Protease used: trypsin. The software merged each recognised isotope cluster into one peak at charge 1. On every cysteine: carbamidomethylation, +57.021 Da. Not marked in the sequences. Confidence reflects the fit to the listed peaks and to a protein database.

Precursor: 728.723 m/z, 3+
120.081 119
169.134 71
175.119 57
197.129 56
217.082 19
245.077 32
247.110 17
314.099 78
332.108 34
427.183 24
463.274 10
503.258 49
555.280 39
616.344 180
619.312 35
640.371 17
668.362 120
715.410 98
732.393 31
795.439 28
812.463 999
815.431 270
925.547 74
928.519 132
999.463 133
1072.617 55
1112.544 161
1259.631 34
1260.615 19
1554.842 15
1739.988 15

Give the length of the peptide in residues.
It contains 19 residues.

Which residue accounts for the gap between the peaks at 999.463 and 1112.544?
gap=113.081; residue=leucine or isoleucine (L/I); residue mass=113.084

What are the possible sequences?
1. DESIPVKDDIFLPVLNVDR (99%)

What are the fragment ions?
y7 (812.463), y5 (616.344), b10 (1112.544), b9 (999.463), internal PVKDDI (668.362), imm F (120.081), y6 (715.410), b3-H2O (314.099), y8 (925.547), internal PV-CO (169.134), y1 (175.119), internal PV (197.129), y9 (1072.617), y4 (503.258), internal PVKDD (555.280), b3 (332.108), b2 (245.077), y7-NH3 (795.439), b4-H2O (427.183), a2 (217.082), y15 (1739.988), y8^2 (463.274)

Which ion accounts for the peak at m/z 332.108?
m/z 332.108 is b3: the first 3 residues (DES), charge 1+.

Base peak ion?
The ion observed at m/z 812.463 is y7. It represents the last 7 residues (PVLNVDR), charge 1+.

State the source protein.
Exopolyphosphatase PRUNE1 (LOC113491632, A0A7E5V895, Trichoplusia ni), residues 62 to 80.

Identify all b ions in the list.
b2, b3, b9 and b10.